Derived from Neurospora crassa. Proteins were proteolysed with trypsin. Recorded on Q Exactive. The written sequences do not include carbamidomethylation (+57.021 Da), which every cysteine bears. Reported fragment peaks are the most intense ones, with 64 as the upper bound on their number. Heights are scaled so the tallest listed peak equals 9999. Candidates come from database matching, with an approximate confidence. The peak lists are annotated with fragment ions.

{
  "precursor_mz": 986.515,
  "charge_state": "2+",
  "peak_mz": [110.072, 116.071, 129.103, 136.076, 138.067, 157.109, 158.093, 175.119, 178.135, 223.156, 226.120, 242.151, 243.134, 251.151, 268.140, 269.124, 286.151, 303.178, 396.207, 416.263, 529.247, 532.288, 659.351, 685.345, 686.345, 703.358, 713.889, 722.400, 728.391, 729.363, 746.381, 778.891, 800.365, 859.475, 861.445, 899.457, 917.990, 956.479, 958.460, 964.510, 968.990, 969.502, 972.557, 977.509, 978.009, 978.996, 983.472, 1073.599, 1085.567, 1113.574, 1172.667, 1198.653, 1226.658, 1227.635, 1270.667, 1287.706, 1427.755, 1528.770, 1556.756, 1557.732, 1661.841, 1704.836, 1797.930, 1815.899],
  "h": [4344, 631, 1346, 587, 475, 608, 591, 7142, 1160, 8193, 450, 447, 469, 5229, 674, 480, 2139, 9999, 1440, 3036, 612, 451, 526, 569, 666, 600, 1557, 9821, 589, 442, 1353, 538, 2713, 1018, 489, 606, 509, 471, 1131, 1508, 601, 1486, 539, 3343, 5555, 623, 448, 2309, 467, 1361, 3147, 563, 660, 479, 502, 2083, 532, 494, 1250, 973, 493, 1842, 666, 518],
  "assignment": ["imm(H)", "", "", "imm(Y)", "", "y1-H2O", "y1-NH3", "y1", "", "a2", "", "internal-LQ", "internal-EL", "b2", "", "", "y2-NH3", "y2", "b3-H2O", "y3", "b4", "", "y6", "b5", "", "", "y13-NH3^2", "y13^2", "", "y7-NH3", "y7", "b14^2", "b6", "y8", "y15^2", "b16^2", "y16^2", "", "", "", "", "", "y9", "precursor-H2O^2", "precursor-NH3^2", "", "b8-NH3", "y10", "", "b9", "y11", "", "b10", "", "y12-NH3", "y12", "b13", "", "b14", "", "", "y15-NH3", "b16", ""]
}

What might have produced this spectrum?
1. HIYDRDVTLLSGGELQR (confident)